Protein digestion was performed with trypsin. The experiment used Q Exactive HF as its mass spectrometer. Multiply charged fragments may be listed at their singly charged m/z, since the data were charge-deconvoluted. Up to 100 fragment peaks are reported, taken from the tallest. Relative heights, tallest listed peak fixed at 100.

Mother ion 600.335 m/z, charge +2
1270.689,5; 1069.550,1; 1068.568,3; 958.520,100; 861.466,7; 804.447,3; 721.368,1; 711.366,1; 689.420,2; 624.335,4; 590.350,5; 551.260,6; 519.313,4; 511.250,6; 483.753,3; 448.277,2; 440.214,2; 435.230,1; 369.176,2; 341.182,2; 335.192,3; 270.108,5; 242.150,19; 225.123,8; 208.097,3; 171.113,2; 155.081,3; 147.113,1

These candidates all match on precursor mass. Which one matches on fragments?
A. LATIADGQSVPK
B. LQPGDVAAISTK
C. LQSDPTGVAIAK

B, peptide LQPGDVAAISTK. Matching the b and y ions to the spectrum gives 1 for A, 11 for B and 3 for C.

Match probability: 0.99
Fragment annotation:
147.11  y1
155.08  int. PG
171.11  int. VA
225.12  b2-NH3
242.15  b2
270.11  int. PGD
335.19  y3
369.18  int. PGDV
440.21  int. PGDVA
448.28  y4
511.25  b5
519.31  y5
590.35  y6
689.42  y7
804.45  y8
861.47  y9
958.52  y10
1068.57  y11-H2O
1069.55  y11-NH3